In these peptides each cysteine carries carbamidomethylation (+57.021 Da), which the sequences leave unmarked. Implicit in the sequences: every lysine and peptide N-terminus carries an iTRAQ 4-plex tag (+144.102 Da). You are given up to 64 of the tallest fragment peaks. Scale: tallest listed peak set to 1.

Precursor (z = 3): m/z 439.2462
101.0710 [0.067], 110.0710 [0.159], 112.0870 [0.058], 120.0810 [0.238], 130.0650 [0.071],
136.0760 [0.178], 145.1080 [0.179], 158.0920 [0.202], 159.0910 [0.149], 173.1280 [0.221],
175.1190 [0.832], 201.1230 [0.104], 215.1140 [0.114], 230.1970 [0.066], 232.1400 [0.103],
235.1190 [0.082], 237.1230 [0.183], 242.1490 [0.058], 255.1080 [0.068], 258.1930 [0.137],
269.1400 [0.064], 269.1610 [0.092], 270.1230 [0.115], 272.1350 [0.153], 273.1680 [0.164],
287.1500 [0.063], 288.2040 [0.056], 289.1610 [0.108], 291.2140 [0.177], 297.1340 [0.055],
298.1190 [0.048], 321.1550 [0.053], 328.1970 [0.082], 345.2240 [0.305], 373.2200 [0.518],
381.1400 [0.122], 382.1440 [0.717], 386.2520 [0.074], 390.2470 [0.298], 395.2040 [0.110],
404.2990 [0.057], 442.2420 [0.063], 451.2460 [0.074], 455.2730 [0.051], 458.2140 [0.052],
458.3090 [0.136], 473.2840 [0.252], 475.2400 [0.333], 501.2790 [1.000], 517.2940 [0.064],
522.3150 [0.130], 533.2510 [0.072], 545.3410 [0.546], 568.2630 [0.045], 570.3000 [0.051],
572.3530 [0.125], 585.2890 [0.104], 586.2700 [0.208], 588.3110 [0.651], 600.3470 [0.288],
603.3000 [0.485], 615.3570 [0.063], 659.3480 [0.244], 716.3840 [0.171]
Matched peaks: 175.1190 = y1; 289.1610 = y2; 475.2400 = y3; 603.3000 = y4; 716.3840 = y5; 258.1930 = b1; 373.2200 = b2; 501.2790 = b3; 600.3470 = b4; 158.0920 = y1-NH3; 272.1350 = y2-NH3; 458.2140 = y3-NH3; 585.2890 = y4-H2O; 586.2700 = y4-NH3; 230.1970 = a1; 345.2240 = a2; 473.2840 = a3; 572.3530 = a4; 242.1490 = internal LQ; 101.0710 = Q immonium; 112.0870 = R-NH3 immonium; 159.0910 = W immonium; 145.1080 = whole tag
Hits:
- LDQVLQWNR [99%]
Mods: only the fixed ones
Chemical formula: C56[13C]3H94N17[15N]O16
Precursor error: +0.1 ppm
Intensity explained: 49%
Cleavages seen: 8 of 8

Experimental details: Organism: Mus musculus. Recorded for this sample: material: sperm; itraq mix: Cmtm4 knockout and wild type. Digestion enzyme: trypsin. Acquisition was done on Q Exactive.